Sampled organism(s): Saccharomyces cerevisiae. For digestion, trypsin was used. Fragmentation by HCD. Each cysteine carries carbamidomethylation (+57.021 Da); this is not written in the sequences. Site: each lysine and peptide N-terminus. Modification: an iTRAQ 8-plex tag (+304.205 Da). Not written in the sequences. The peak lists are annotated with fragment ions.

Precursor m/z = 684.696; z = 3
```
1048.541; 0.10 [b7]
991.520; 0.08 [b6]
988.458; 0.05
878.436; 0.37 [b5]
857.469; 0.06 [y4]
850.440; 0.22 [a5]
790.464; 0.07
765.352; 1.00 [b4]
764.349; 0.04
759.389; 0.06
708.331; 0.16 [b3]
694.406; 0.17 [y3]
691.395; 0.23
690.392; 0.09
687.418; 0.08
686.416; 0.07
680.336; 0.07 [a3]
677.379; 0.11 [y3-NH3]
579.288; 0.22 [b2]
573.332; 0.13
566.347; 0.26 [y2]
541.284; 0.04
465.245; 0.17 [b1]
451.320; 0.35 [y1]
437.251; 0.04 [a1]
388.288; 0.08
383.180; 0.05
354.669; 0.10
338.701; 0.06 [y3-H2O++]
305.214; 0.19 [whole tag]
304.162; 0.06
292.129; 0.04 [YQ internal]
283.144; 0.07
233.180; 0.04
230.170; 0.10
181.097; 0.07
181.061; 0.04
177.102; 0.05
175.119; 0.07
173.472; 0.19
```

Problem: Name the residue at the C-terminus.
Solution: It is lysine (K).

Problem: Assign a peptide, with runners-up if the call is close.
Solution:
1) CNEGILGFYQDK - 99%

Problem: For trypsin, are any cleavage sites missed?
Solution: It has none.

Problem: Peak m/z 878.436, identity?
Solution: What appears at m/z 878.436 is b5, namely the first 5 residues (CNEGI), charge 1+.

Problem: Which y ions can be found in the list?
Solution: y1, y2, y3 and y4.